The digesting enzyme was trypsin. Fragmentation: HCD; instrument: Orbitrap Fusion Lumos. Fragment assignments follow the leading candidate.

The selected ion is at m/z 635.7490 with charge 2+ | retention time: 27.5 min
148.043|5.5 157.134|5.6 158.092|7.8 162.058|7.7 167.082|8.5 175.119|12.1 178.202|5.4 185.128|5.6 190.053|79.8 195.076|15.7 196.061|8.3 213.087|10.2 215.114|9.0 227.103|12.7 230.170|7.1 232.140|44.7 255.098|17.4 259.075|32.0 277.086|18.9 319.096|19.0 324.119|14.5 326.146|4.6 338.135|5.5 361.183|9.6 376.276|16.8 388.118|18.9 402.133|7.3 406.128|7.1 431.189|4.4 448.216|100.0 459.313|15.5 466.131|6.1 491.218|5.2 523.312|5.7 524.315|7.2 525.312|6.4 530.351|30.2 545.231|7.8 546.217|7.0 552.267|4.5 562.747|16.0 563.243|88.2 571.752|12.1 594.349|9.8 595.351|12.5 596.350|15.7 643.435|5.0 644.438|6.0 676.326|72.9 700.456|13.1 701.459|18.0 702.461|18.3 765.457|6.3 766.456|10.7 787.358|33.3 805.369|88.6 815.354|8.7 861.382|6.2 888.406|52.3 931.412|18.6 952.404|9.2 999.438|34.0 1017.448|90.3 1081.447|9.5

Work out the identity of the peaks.
y(1) 175.119, y(2) 232.140, y(3) 361.183, y(4) 448.216, y(5) 563.243, y(6) 676.326, y(7) 805.369, y(8) 952.404, y(9) 1081.447, b(1) 190.053, b(2) 319.096, b(3) 466.131, y(1)-NH3 158.092, y(2)-NH3 215.114, y(4)-NH3 431.189, y(5)-H2O 545.231, y(5)-NH3 546.217, y(7)-H2O 787.358, y(8)-CH4SO 888.406, y(9)-CH4SO 1017.448, b(2)-CH4SO 255.098, b(3)-CH4SO 402.133, a(1) 162.058, int(EM[Oxidation]-H2O) 259.075, int(EM[Oxidation]) 277.086, int(EM[Oxidation]E-H2O) 388.118, int(EM[Oxidation]E) 406.128

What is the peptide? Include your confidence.
- [Acetyl]-M[Oxidation]EM[Oxidation]ELDSEGR (99%)

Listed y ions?
y1, y2, y3, y4, y5, y6, y7, y8 and y9.